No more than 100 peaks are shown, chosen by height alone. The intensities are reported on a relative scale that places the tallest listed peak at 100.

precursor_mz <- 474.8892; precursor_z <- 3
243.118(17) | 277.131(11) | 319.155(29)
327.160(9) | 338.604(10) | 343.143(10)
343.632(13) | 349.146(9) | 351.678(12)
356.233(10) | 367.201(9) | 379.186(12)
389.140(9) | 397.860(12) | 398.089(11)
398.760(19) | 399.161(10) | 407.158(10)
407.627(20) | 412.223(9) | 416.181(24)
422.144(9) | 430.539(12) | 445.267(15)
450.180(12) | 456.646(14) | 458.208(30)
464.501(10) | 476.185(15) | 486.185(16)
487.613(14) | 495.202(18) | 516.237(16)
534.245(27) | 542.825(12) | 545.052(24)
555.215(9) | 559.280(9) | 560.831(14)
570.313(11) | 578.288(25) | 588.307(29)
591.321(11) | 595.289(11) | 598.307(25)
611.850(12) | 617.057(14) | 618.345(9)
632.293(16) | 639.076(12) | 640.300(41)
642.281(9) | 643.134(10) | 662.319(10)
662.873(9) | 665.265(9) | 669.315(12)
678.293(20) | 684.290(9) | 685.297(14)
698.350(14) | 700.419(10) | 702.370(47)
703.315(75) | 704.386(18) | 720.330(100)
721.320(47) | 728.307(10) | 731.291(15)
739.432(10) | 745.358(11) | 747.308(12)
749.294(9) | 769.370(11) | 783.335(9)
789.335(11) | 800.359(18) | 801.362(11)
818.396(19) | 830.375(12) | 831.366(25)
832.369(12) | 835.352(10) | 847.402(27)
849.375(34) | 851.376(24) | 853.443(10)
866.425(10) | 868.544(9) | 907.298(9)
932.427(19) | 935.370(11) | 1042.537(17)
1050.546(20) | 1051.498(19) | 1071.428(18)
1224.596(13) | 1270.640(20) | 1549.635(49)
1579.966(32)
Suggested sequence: NEKSFDNIRNW [90%]
Calculated monoisotopic mass: 1421.6688 Da
Matched intensity: 18%
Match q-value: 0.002
Protein match: Ras-related protein Rab-8A (RAB8A, P61006)
Position in protein: 92-102
Neutral mass: 1421.646 Da
Order taken from the database: N1-K3, S4-D6, I8-W11
Peak annotations: 588.307 -> y4; 702.370 -> y5; 351.678 -> y5^2+; 1051.498 -> y8; 721.320 -> b6; 835.352 -> b7; 458.208 -> y3-NH3; 570.313 -> y4-H2O; 800.359 -> y6-NH3; 703.315 -> b6-H2O; 801.362 -> y6-NH3 iso1

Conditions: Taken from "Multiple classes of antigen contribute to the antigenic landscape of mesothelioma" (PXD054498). The sample analysed here came from Homo sapiens. Enzyme: none (no digestion step). Source instrument: Bruker Daltonics timsTOF series.